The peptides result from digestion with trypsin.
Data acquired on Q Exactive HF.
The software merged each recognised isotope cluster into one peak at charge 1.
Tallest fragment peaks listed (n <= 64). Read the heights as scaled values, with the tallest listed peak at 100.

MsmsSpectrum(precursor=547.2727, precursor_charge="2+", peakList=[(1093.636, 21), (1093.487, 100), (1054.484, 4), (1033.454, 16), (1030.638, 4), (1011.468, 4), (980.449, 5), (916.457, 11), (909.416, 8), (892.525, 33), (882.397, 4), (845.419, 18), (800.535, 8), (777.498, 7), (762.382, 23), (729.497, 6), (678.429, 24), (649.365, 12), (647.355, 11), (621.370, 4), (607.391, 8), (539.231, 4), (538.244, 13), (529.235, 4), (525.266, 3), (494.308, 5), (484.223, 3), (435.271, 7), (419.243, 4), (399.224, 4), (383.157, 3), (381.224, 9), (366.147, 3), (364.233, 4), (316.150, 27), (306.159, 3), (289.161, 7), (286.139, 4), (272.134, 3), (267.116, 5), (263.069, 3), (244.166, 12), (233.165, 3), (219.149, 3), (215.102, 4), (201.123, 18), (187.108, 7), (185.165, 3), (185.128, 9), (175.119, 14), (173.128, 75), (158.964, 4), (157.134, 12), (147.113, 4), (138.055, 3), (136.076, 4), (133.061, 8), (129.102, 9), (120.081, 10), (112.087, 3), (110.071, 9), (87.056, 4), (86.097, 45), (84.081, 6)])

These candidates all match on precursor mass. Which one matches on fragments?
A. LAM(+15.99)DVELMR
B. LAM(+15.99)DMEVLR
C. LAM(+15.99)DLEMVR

A
Count of matched b and y ions: 8 for A, 6 for B and 6 for C.

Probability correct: 0.99
Peaks accounted for:
| m/z | ion |
|---|---|
| 175.119 | y1 |
| 306.159 | y2 |
| 419.243 | y3 |
| 647.355 | y5 |
| 762.382 | y6 |
| 909.416 | y7 |
| 980.449 | y8 |
| 185.128 | b2 |
| 845.419 | y7-CH4SO |
| 916.457 | y8-CH4SO |
| 157.134 | a2 |
| 86.097 | imm. L/I |
| 112.087 | imm. R-NH3 |